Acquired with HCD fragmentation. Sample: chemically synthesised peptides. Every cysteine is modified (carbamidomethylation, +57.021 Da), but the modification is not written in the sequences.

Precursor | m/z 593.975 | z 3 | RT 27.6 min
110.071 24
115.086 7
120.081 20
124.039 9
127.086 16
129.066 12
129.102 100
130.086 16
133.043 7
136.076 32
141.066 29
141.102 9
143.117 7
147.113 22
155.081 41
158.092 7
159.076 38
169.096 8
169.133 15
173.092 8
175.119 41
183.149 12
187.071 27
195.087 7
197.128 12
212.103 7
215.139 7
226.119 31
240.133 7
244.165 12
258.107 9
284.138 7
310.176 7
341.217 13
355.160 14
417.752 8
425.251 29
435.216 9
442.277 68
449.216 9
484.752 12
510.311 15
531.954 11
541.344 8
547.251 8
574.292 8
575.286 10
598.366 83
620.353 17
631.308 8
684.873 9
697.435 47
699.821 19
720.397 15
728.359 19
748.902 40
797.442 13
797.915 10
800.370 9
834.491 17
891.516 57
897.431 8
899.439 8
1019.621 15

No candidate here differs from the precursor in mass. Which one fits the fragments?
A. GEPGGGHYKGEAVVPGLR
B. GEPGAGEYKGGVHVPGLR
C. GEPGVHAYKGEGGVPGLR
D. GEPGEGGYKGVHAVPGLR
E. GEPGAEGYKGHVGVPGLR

Answer: E, GEPGAEGYKGHVGVPGLR. Series b and y, matched ions: 7 for A, 13 for B, 8 for C, 7 for D and 15 for E.

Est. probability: 99%
Assignments: 598.366 y6 | 442.277 y4 | 891.516 y9 | 697.435 y7 | 155.081 int. PG | 175.119 y1 | 748.902 y15^2 | 159.076 a2 | 136.076 imm Y | 226.119 int. PGA | 425.251 y4-NH3 | 187.071 b2 | 110.071 imm H | 620.353 y12^2 | 834.491 y8 | 127.086 int. PG-CO | 720.397 y14^2 | 510.311 y10^2 | 1019.621 y10 | 169.133 int. VP-CO | 355.160 int. EPGA | 197.128 int. VP | 129.066 int. GA | 531.954 y16^3 | 258.107 int. GAE | 684.873 y13^2 | 541.344 y5 | 417.752 y8^2 | 195.087 int. GH | 158.092 y1-NH3